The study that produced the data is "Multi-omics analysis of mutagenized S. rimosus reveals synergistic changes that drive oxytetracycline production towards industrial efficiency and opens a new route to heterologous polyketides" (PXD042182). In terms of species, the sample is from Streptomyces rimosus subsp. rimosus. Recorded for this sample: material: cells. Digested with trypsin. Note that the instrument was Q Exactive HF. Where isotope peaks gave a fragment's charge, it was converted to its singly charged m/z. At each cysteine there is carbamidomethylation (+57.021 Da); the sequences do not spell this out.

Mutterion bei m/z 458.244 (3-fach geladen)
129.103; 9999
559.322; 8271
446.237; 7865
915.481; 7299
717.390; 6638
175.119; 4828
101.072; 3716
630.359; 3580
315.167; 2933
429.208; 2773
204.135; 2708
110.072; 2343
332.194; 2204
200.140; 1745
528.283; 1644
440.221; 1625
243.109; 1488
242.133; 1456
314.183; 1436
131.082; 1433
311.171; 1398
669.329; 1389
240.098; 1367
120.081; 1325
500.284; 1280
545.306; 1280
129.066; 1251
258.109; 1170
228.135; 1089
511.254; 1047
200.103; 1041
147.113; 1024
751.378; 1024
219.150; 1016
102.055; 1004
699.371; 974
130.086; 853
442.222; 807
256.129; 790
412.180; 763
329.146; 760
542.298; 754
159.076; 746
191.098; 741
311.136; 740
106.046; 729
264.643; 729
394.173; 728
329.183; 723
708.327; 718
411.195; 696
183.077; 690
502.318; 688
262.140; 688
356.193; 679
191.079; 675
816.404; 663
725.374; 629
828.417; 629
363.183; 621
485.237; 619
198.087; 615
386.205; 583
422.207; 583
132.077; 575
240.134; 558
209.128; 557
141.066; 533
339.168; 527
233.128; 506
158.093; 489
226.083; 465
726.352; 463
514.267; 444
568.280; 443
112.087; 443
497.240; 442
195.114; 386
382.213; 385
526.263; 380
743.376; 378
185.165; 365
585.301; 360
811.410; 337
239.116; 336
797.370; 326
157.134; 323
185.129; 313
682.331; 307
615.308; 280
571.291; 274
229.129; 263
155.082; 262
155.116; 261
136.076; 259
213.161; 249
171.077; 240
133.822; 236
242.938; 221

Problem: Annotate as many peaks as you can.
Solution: 101.07 immonium Q, 102.06 immonium E, 129.10 y1-H2O, 130.09 y1-NH3, 131.08 internal SA-CO, 141.07 internal SA-H2O, 147.11 y1, 157.13 internal AL-CO, 159.08 internal SA, 185.13 internal AL, 200.10 internal QA, 200.14 b2, 204.14 y2, 228.14 internal LN, 240.10 internal EQ-H2O, 243.11 internal NQ, 256.13 b5-NH3²⁺, 258.11 internal EQ, 264.64 b5²⁺, 311.14 internal EQA-H2O, 311.17 b3-H2O, 314.18 y3-H2O, 315.17 y3-NH3, 329.15 internal EQA, 329.18 b3, 332.19 y3, 356.19 internal LNQ, 363.18 b7-H2O²⁺, 386.21 internal KEQ, 429.21 y4-NH3, 446.24 y4, 500.28 a5, 511.25 b5-NH3, 514.27 y10-NH3²⁺, 528.28 b5, 542.30 y5-NH3, 559.32 y5, 585.30 b11²⁺, 630.36 y6, 717.39 y7, 743.38 b7, 828.42 y8-NH3

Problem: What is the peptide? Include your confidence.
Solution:
#1 AKEQAQSALNQGK: 99%